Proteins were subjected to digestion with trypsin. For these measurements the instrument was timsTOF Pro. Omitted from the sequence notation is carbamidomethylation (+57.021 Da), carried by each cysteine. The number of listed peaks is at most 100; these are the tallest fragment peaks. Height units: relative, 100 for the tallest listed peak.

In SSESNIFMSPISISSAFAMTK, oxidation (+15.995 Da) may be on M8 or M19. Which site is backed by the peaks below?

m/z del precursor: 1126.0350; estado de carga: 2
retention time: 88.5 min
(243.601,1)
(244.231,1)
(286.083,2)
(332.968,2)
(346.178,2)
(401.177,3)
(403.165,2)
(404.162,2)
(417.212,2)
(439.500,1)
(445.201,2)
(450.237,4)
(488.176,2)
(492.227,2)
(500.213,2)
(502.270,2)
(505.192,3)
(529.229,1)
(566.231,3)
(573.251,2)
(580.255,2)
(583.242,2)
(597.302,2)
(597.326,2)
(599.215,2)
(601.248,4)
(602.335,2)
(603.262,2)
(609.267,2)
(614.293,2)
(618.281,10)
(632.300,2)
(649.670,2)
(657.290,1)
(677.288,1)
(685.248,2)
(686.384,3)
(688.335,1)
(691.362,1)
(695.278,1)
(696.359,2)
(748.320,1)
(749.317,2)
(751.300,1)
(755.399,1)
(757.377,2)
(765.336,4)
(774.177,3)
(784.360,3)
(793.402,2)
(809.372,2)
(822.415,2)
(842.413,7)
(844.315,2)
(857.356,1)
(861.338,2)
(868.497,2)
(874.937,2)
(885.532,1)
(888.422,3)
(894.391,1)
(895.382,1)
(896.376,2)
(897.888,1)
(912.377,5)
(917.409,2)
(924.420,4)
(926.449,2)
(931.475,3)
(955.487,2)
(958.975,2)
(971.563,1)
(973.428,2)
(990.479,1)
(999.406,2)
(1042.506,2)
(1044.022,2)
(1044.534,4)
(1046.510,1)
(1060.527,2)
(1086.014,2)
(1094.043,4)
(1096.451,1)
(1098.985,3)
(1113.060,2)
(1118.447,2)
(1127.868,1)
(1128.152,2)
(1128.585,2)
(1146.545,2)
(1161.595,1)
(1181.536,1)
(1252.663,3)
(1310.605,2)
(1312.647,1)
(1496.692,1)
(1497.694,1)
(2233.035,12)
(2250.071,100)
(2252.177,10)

y4 at 450.237, y8 at 842.413 and b8 at 912.377 can be matched with the modification on M8, but not with it on M19. The modified residue is M8: SSESNIFM[+15.9949]SPISISSAFAMTK.

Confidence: 99%
Matched peaks: y4 450.24, y5 +F 597.30, y8 +SSA 842.41, y9 +I 955.49, y10 +S 1042.51, y12 +PI 1252.66, b5 505.19, b6 +I 618.28, b7 +F 765.34, b8 +M[+15.9949] 912.38, b9 +S 999.41, b10 +P 1096.45, b14 1496.69, b6-NH3 601.25, b7-NH3 748.32, b14 M+1 1497.69